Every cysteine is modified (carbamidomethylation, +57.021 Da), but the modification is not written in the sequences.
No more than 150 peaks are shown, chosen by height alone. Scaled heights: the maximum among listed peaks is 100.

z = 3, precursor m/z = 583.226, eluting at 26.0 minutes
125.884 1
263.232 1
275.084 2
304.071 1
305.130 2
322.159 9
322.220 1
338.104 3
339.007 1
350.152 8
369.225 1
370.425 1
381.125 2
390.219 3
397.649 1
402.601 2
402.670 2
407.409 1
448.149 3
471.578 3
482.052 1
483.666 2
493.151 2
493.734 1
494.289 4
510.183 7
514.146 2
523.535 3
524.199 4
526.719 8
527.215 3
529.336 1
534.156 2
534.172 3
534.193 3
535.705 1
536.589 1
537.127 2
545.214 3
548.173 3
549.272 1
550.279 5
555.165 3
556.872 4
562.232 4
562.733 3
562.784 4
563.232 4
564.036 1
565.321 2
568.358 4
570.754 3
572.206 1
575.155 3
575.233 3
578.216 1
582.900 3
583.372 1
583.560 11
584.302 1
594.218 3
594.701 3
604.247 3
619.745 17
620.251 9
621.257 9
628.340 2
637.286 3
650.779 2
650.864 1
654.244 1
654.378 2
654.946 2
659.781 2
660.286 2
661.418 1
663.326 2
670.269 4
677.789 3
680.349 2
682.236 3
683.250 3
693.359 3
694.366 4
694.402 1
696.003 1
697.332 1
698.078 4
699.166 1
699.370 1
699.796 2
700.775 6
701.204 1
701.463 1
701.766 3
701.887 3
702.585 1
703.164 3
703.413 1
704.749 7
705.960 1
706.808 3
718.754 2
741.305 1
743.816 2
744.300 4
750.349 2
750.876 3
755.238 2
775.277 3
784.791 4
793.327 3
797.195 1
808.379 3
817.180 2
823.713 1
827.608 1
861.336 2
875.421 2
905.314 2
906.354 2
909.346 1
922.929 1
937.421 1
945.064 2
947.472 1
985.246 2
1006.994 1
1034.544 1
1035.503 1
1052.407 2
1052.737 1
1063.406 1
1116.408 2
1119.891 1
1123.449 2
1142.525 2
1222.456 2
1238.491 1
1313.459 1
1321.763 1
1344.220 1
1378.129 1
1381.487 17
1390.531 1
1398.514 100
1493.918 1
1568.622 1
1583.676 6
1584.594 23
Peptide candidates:
1. YWCDAEY[Phospho]DAYRR | 99%
Modified residues: phosphorylation on Y7 | Elemental formula: C74H99N20O26PS | Intensity explained: 46% | Backbone bonds with an ion: 8 of 11 | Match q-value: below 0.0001 | Protein's organism: Homo sapiens | Neutral mass: 1746.656 Da
Labelled peaks:
a_2	322.159
b_2	350.152
y_3	494.289
b_3	510.183
y_7++	526.719
y_8++	562.232
y_8++ M+1	562.733
y_8++ M+2	563.232
y_4	565.321
y_9++	619.745
y_9++ M+1	620.251
y_5-NH3	663.326
y_5	680.349
y_6-NH3	906.354
y_7	1052.407
y_8	1123.449
y_9	1238.491
y_10-NH3	1381.487
y_10	1398.514
y_11	1584.594

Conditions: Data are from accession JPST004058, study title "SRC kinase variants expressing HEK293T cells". The specimen is from Homo sapiens. Sample conditions: strain: HEK293T; material: cell lysate; extract: TiO2 phosphopeptide enrichment. Peptides were produced with trypsin as the protease.